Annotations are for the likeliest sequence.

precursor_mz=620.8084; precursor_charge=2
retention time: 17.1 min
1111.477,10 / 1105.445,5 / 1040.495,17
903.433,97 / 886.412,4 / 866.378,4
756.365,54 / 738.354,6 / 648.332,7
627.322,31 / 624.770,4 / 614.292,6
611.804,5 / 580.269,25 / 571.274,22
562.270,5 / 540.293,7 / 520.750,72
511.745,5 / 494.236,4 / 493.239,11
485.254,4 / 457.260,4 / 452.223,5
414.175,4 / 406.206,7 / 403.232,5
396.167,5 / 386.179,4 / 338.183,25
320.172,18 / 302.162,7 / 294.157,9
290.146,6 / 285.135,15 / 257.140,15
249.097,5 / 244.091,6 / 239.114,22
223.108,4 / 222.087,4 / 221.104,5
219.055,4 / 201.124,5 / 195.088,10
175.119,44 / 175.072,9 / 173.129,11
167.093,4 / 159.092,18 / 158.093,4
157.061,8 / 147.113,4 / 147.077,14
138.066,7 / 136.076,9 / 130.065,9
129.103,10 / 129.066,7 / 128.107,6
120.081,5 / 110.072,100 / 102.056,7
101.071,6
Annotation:
175.12  y1+ +R
290.15  y2+ +D
403.23  y3+ +I
540.29  y4+ +H
627.32  y5+ +S
756.37  y6+ +E
903.43  y7+ +F
452.22  y7++
1040.50  y8+ +H
520.75  y8++
571.27  y9++ +T
201.12  b2+ +VT
338.18  b3+ +H
485.25  b4+ +F
614.29  b5+ +E
158.09  y1-NH3+
738.35  y6-H2O+
886.41  y7-NH3+
511.75  y8-H2O++
562.27  y9-H2O++
320.17  b3-H2O+
173.13  a2+
457.26  a4+
611.80  precursor-H2O++
221.10  internal-TH-H2O
239.11  internal-TH
257.14  internal-HF-CO
285.14  internal-HF
396.17  internal-HFE-H2O
414.18  internal-HFE
102.06  immonium E
110.07  immonium H
120.08  immonium F
Call: VTHFESHIDR (prob. 99%)
PTMs: none
Formula: C54H81N17O17
Mass error: +2.1 ppm
Matched intensity: 73%
Bond coverage: 9 of 9
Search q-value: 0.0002
Precursor neutral mass: 1239.602 Da
Stretches of unproven order: none

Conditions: The proteins were cleaved with trypsin. The spectra were recorded on Q Exactive.